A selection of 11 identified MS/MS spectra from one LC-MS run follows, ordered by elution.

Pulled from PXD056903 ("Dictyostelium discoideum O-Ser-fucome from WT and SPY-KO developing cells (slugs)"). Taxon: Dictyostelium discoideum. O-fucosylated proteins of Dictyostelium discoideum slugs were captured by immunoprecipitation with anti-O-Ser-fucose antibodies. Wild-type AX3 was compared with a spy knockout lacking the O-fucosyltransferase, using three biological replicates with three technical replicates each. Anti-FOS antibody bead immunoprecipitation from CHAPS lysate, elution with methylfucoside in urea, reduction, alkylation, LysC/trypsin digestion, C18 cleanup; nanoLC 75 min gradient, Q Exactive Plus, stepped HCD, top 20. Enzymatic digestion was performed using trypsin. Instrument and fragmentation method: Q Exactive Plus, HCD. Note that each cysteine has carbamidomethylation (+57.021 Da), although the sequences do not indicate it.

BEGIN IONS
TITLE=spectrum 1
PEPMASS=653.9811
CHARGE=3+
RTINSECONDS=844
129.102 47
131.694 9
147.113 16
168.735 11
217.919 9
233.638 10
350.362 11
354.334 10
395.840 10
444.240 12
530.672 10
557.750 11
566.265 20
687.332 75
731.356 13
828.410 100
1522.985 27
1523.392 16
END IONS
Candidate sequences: {"RGMVAGDSKNDPPQETEK isolated at M+1": "strong"}
Fragment annotation:
147.113  y(1) +K
731.356  y(6)
828.410  y(7) +P
444.240  b(4)
687.332  b(7) +AGD
566.265  b(11)^2
129.102  y(1)-18
557.750  b(11)-17^2

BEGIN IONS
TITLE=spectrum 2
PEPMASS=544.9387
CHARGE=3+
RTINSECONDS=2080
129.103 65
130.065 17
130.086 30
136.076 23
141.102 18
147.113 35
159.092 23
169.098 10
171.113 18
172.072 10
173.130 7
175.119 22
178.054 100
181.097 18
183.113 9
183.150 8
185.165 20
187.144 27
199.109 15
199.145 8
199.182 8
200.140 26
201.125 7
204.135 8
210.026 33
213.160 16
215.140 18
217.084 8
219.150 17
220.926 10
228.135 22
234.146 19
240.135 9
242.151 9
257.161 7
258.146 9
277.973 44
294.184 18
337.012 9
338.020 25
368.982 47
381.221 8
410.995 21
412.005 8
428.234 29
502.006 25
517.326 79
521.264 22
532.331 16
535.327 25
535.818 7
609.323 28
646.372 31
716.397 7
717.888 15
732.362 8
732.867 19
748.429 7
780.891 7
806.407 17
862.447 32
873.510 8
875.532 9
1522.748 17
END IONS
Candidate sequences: {"APTFHDNQWFLQK isolated at M+1": "strong"}
Fragment annotation:
147.113  y(1) +K
535.327  y(4) +FLQ
732.362  y(11)^2
780.891  y(12)^2 +P
169.098  b(2) +AP
129.103  y(1)-18
130.086  y(1)-17
257.161  y(2)-18
258.146  y(2)-17
141.102  a(2)
242.151  a(3)
159.092  imm(W)
732.867  y(11)^2 isotope

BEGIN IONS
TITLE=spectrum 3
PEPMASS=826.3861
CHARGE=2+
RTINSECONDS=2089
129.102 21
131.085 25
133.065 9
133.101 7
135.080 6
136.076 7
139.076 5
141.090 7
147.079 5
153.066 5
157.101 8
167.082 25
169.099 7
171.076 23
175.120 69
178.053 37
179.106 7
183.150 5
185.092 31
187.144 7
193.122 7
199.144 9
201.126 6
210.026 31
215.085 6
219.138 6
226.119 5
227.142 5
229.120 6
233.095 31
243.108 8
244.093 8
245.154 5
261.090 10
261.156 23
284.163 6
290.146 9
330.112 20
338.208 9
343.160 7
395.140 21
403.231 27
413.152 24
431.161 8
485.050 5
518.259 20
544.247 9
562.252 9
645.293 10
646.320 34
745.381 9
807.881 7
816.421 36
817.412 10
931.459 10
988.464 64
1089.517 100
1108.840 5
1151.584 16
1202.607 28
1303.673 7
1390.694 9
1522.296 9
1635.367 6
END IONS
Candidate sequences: {"EMSTLTGDAVQDIDR isolated at M+1": "very strong"}
Fragment annotation:
175.120  y(1) +R
290.146  y(2) +D
403.231  y(3) +I
518.259  y(4) +D
646.320  y(5) +Q
745.381  y(6) +V
816.421  y(7) +A
931.459  y(8) +D
988.464  y(9) +G
1089.517  y(10) +T
1202.607  y(11) +L
1303.673  y(12) +T
1390.694  y(13) +S
261.090  b(2) +EM
562.252  b(5) +STL
330.112  b(3)-18
431.161  b(4)-18
544.247  b(5)-18
645.293  b(6)-18
233.095  a(2)
229.120  int(DI)
244.093  int(QD)
343.160  int(VQD)

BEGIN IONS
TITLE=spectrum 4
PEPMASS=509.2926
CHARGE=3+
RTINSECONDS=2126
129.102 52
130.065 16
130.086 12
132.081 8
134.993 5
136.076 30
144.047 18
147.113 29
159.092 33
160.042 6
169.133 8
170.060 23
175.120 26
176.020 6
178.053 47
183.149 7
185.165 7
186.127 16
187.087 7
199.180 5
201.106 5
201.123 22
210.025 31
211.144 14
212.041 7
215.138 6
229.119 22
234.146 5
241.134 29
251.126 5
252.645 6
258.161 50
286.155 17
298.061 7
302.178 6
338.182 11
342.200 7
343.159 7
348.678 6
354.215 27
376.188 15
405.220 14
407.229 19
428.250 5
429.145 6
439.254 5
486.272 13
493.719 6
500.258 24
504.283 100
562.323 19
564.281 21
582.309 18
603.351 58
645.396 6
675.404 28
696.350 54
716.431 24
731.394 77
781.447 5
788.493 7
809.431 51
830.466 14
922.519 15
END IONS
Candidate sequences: {"KGPAPMNLIVPPYK isolated at M+1": "very strong"}
Fragment annotation:
147.113  y(1) +K
407.229  y(3) +PY
504.283  y(4) +P
252.645  y(4)^2
603.351  y(5) +V
302.178  y(5)^2
716.431  y(6) +I
354.215  b(4)
582.309  b(6) +PM
696.350  b(7) +N
348.678  b(7)^2
809.431  b(8) +L
405.220  b(8)^2
922.519  b(9) +I
129.102  y(1)-18
130.086  y(1)-17
486.272  y(4)-18
136.076  imm(Y)

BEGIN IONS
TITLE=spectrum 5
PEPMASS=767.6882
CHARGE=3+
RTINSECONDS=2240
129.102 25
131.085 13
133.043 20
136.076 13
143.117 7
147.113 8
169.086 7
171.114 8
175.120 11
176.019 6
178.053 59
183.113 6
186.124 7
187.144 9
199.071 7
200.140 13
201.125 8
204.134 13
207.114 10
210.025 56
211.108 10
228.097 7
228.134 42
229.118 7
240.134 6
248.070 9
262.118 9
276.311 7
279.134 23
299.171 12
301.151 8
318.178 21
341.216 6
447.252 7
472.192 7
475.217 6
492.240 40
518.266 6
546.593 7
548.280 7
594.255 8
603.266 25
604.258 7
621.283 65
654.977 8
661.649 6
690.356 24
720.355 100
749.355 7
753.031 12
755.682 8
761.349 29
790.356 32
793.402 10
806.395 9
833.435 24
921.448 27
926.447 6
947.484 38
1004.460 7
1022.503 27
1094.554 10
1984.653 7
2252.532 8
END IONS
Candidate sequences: {"LNACNTGCLNSFNIVESSNGK isolated at M+2": "very strong"}
Fragment annotation:
147.113  y(1) +K
204.134  y(2) +G
318.178  y(3) +N
492.240  y(5) +SS
621.283  y(6) +E
720.355  y(7) +V
833.435  y(8) +I
947.484  y(9) +N
1094.554  y(10) +F
228.134  b(2) +LN
299.171  b(3) +A
129.102  y(1)-18
186.124  y(2)-18
301.151  y(3)-17
475.217  y(5)-17
603.266  y(6)-18
604.258  y(6)-17
211.108  b(2)-17
200.140  a(2)
761.349  parent-17^3
201.125  int(VE-28)
229.118  int(VE)
262.118  int(FN)
133.043  imm(C(cam))

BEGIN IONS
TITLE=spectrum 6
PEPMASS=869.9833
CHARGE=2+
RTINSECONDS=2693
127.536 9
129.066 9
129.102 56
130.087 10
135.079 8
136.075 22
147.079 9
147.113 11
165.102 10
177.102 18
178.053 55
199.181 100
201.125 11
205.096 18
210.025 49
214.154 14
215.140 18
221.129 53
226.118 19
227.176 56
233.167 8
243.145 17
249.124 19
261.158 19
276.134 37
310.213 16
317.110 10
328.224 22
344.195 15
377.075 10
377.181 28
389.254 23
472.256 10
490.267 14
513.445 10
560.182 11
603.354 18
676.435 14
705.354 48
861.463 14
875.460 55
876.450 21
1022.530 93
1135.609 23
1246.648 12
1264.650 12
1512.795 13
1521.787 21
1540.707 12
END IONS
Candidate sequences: {"LLTFQIFGISNDNKK isolated at M+1": "very strong"}
Fragment annotation:
147.113  y(1) +K
389.254  y(3) +NK
705.354  y(6) +SND
875.460  y(8) +GI
1022.530  y(9) +F
1135.609  y(10) +I
227.176  b(2) +LL
328.224  b(3) +T
603.354  b(5) +FQ
129.102  y(1)-18
130.087  y(1)-17
1246.648  y(11)-17
310.213  b(3)-18
199.181  a(2)
177.102  int(FG-28)
201.125  int(IS)
205.096  int(FG)
215.140  int(LT)
221.129  int(TF-28)
233.167  int(IF-28)
243.145  int(NK)
249.124  int(TF)
261.158  int(IF)
276.134  int(FQ)
317.110  int(SND)
377.181  int(TFQ)
490.267  int(LTFQ)

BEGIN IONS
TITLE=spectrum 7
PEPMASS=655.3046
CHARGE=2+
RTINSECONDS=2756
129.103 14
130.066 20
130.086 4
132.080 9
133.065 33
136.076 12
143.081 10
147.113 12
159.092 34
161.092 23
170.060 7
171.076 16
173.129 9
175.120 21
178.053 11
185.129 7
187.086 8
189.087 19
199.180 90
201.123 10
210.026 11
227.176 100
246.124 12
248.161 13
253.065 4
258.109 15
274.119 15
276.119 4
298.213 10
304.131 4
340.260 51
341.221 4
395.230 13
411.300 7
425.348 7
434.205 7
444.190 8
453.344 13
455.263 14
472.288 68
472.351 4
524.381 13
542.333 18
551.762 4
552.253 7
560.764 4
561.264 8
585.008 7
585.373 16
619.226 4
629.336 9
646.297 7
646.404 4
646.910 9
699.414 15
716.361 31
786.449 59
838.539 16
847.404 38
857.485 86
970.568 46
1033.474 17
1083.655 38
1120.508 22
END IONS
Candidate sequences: {"TSSWMSSFFTK isolated at M+1": "very strong"}
Fragment annotation:
147.113  y(1) +K
248.161  y(2) +T
395.230  y(3) +F
629.336  y(5) +SF
716.361  y(6) +S
847.404  y(7) +M
1033.474  y(8) +W
1120.508  y(9) +S
560.764  y(9)^2
189.087  b(2) +TS
276.119  b(3) +S
129.103  y(1)-18
130.086  y(1)-17
551.762  y(9)-18^2
552.253  y(9)-17^2
171.076  b(2)-18
258.109  b(3)-18
444.190  b(4)-18
161.092  a(2)
159.092  imm(W)
561.264  y(9)^2 isotope

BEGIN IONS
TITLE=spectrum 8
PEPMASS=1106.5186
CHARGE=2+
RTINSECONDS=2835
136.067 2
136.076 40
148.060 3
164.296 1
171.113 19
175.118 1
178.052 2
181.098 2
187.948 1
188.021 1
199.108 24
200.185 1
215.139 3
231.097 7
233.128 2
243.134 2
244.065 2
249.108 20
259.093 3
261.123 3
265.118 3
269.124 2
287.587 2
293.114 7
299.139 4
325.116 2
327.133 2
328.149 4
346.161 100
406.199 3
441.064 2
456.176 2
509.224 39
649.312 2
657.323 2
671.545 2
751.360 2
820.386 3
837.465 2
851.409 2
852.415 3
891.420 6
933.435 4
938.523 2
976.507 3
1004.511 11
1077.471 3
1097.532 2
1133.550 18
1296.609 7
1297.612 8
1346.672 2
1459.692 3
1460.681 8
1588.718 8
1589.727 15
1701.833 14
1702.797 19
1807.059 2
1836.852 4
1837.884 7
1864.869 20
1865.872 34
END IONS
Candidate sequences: {"EELREYAIEYYEIYPTE isolated at M+2": "very strong"}
Fragment annotation:
148.060  y(1) +E
249.108  y(2) +T
346.161  y(3) +P
509.224  y(4) +Y
751.360  y(6) +EI
1077.471  y(8) +YY
259.093  b(2) +EE
657.323  b(5) +LRE
820.386  b(6) +Y
891.420  b(7) +A
1004.511  b(8) +I
1133.550  b(9) +E
1296.609  b(10) +Y
1459.692  b(11) +Y
1588.718  b(12) +E
1701.833  b(13) +I
851.409  b(13)^2
1864.869  b(14) +Y
328.149  y(3)-18
231.097  a(2)
976.507  a(8)
171.113  int(PT-28)
181.098  int(PT-18)
199.108  int(PT)
215.139  int(EL-28)
233.128  int(YP-28)
243.134  int(EL)
261.123  int(YP)
265.118  int(EY-28)
293.114  int(EY)
299.139  int(YY-28)
327.133  int(YY)
406.199  int(IEY)
456.176  int(EYY)
136.076  imm(Y)
1297.612  b(10) isotope
1589.727  b(12) isotope
1865.872  b(14) isotope

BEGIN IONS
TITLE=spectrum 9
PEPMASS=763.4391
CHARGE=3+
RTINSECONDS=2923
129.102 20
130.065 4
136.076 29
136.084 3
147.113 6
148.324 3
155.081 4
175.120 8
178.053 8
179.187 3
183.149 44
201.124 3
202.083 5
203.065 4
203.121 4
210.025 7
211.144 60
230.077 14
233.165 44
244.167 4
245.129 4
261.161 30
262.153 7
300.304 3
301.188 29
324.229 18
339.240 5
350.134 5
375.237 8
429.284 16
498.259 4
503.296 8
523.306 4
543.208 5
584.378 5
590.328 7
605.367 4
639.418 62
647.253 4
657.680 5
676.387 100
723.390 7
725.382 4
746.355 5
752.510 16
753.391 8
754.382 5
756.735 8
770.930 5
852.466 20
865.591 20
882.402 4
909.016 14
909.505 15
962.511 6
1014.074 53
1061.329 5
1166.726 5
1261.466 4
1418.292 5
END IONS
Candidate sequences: {"IFPLIYGESTSDVIIPIKGPK isolated at M+1": "very strong"}
Fragment annotation:
147.113  y(1) +K
244.167  y(2) +P
301.188  y(3) +G
429.284  y(4) +K
639.418  y(6) +PI
752.510  y(7) +I
865.591  y(8) +I
1166.726  y(11) +SDV
770.930  y(15)^2
852.466  y(16)^2 +Y
909.016  y(17)^2 +I
1014.074  y(19)^2 +PL
676.387  y(19)^3
261.161  b(2) +IF
584.378  b(5) +PLI
129.102  y(1)-18
233.165  a(2)
155.081  int(GP)
183.149  int(PL-28)
203.065  int(SD)
211.144  int(PL)
245.129  int(FP)
324.229  int(PLI)
339.240  int(PIK)
350.134  int(YGE)
136.076  imm(Y)

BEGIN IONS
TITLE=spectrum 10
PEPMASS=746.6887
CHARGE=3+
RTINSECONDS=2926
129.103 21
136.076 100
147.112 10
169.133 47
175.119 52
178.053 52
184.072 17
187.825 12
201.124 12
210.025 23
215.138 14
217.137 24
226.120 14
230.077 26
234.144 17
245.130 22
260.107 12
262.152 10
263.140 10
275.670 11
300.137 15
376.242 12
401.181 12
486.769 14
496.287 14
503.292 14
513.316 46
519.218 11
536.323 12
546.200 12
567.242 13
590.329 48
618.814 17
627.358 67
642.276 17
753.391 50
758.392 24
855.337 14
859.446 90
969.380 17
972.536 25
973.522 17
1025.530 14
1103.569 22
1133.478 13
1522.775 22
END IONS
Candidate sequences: {"LMSDPAMMQQMITMNPQLR isolated at M+2": "strong"}
Fragment annotation:
175.119  y(1) +R
513.316  y(4) +PQL
627.358  y(5) +N
758.392  y(6) +M
859.446  y(7) +T
972.536  y(8) +I
486.769  y(8)^2
1103.569  y(9) +M
245.130  b(2) +LM
1133.478  b(10)
496.287  y(4)-17
217.137  a(2)
300.137  int(PAM)

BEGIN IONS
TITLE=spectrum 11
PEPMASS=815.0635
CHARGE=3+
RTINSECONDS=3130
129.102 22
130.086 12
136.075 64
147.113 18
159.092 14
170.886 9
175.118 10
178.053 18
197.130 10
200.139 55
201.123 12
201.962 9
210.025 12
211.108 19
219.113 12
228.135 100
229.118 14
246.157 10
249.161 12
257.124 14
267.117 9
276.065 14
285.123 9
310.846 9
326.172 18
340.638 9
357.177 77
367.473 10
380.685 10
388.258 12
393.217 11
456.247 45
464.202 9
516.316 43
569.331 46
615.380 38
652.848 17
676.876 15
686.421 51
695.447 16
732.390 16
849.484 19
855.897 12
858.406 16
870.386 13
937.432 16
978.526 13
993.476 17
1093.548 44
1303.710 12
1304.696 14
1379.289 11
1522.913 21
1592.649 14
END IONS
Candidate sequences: {"NLEVIYMCDPIDEYAVQQLK isolated at M+2": "very strong"}
Fragment annotation:
147.113  y(1) +K
388.258  y(3) +QL
516.316  y(4) +Q
615.380  y(5) +V
686.421  y(6) +A
849.484  y(7) +Y
978.526  y(8) +E
1093.548  y(9) +D
1303.710  y(11) +PI
993.476  y(16)^2
228.135  b(2) +NL
357.177  b(3) +E
456.247  b(4) +V
569.331  b(5) +I
732.390  b(6) +Y
129.102  y(1)-18
130.086  y(1)-17
211.108  b(2)-17
200.139  a(2)
201.123  int(EV-28)
229.118  int(EV)
257.124  int(QQ)
276.065  int(CD)
326.172  int(DPI)
136.075  imm(Y)